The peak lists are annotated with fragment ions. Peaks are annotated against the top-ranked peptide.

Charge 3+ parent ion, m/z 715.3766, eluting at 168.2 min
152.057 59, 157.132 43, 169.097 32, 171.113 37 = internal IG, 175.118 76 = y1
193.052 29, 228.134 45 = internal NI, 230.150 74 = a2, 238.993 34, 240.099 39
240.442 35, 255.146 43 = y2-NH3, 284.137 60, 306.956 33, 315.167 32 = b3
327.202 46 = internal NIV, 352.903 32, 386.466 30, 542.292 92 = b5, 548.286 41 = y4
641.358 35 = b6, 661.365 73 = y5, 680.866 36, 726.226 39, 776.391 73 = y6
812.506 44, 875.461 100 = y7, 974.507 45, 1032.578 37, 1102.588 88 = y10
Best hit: (cam)-SIGNIVQC(cam)IGAVVDIEFPR, probability 0.75
Observed mass: 2143.108 Da

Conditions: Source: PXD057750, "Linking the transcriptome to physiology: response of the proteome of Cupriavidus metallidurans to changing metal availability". Biological source: Cupriavidus metallidurans CH34. Ultrasonication, ultracentrifugation into soluble and membrane fractions, SP3 digestion with trypsin/Lys-C, C18 cleanup; 180 min nanoLC gradient, Orbitrap Exploris 480 with FAIMS, label-free. Recorded for this sample: medium: Tris-buffered mineral salt medium with sodium gluconate. Digestion of the proteins employed trypsin. Instrument and fragmentation method: Orbitrap Exploris 480, HCD.